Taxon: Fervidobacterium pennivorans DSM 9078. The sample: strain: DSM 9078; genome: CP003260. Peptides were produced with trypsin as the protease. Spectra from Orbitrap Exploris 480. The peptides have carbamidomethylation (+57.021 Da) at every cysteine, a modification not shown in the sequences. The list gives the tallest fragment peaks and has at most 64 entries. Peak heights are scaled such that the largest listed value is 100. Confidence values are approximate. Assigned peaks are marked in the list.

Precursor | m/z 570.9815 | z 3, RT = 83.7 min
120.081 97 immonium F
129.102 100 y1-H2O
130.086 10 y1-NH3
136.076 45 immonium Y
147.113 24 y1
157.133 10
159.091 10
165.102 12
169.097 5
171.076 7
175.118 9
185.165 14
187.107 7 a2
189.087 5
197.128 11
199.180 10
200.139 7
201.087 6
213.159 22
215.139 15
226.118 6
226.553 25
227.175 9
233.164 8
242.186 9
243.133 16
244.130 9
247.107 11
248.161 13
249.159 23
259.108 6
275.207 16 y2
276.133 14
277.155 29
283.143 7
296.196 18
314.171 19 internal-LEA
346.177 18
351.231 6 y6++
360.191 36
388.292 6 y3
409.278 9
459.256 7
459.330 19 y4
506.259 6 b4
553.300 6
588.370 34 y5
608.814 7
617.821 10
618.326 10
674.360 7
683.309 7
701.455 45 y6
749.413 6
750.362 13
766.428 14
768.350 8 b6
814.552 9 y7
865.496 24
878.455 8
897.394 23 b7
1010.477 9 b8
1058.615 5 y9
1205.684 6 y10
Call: VDKYFDEILEALKK [confident, 99%]
Mods: none; Formula: C80H127N17O24; Error: -0.8 ppm; Explained intensity: 48%; Taxon: Fervidobacterium pennivorans; Neutral mass: 1709.923 Da